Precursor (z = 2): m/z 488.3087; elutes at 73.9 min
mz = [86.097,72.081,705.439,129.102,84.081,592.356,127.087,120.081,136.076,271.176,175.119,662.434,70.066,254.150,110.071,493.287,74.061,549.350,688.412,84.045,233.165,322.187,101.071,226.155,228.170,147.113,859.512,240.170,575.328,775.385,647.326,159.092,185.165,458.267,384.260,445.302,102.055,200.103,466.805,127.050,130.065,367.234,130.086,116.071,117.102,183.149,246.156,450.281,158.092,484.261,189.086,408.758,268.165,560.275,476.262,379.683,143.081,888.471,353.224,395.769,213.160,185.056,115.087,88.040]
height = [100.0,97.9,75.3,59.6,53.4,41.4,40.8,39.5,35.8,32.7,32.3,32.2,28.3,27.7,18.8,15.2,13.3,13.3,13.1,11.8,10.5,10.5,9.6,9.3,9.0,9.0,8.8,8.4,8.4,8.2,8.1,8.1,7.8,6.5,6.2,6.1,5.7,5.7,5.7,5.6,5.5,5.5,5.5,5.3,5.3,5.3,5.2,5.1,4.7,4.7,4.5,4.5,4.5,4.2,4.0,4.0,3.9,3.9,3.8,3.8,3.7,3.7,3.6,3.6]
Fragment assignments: 84.081 K-NH3 immonium; 86.097 L/I immonium; 115.087 a2; 120.081 F immonium; 143.081 b2; 158.092 y1-NH3; 175.119 y1; 254.150 b3-NH3; 271.176 b3; 322.187 y2; 353.224 y6++; 367.234 b4-NH3; 384.260 b4; 408.758 y7-NH3++; 450.281 y3; 575.328 y5-NH3; 592.356 y5; 688.412 y6-NH3; 705.439 y6
Matches: {"AAKLAAKFR": 0.99}
Mods: none; Calculated mass: 974.6025 Da; Mass error: +0.3 ppm; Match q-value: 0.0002; Observed mass: 974.603 Da

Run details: Proteins were subjected to digestion with trypsin. Run on Q Exactive HF, fragmented with HCD.